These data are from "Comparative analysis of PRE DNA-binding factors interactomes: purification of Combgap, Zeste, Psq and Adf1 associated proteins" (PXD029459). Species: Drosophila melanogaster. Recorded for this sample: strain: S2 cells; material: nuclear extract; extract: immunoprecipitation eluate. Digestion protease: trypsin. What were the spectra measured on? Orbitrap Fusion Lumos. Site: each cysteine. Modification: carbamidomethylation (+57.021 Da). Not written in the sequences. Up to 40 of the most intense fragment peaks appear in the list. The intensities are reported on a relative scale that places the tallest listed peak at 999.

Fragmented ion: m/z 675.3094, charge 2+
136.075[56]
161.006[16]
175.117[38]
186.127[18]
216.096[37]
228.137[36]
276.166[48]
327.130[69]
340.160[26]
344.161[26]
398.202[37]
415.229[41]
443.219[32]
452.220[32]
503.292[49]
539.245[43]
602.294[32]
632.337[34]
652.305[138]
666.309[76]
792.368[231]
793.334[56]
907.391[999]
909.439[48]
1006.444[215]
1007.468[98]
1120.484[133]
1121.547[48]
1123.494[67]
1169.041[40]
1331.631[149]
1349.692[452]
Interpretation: AGTNVDCENLTR
Reliability: firm, 99%
Runners-up: n/a
PTMs: only the fixed ones | Molecular formula: C52H88N18O22S | Theoretical neutral mass: 1348.6041 Da | Error: +0.1 ppm | Share of listed intensity explained: 59% | Bonds covered: 8 of 11 | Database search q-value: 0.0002 | Neutral mass: 1348.604 Da | Stretches of unproven order: A1-T3, N9-L10
Peak annotations: 175.12 = y1+, 216.10 = int(TN), 276.17 = y2+, 327.13 = b4-NH3+, 344.16 = b4+, 415.23 = a5+, 443.22 = b5+, 503.29 = y4+, 632.34 = y5+, 666.31 = parent-H2O++, 792.37 = y6+, 907.39 = y7+, 1006.44 = y8+, 1120.48 = y9+